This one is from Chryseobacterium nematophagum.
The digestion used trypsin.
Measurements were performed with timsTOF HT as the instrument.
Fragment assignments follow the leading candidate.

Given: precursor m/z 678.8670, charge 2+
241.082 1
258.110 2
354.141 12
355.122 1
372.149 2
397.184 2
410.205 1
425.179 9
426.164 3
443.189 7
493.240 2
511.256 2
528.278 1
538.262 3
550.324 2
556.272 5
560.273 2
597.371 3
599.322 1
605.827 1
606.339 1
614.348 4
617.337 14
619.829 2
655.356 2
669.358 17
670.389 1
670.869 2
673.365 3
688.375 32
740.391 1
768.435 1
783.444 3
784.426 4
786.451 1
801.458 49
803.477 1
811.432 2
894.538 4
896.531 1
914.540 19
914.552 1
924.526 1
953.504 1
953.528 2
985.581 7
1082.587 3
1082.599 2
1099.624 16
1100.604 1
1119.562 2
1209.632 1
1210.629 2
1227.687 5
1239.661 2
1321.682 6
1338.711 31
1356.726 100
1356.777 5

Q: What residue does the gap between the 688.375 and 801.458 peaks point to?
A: The spacing of 113.083 matches leucine or isoleucine (L/I), whose residue mass is 113.084.

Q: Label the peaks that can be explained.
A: [(617.337, "y5"), (688.375, "y6 +A"), (801.458, "y7 +L"), (914.540, "y8 +I"), (985.581, "y9 +A"), (1099.624, "y10 +N"), (550.324, "y10²⁺"), (1227.687, "y11 +Q"), (614.348, "y11²⁺"), (258.110, "b2 +EQ"), (372.149, "b3 +N"), (443.189, "b4 +A"), (556.272, "b5 +I"), (669.358, "b6 +L"), (740.391, "b7 +A"), (953.528, "b9 +GR"), (1210.629, "b11 +QE"), (599.322, "y5-H2O"), (783.444, "y7-H2O"), (784.426, "y7-NH3"), (896.531, "y8-H2O"), (1082.599, "y10-NH3"), (605.827, "y11-NH3²⁺"), (241.082, "b2-NH3"), (354.141, "b3-H2O"), (355.122, "b3-NH3"), (425.179, "b4-H2O"), (426.164, "b4-NH3"), (538.262, "b5-H2O"), (528.278, "a5"), (1356.726, "parent")]

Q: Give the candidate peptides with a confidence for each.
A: EQNAILAGRQEK (prob. 0.99)

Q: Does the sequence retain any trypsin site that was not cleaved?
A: 1, C-terminal to R9.

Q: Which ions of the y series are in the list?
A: y5, y6, y7, y8, y9, y10 and y11.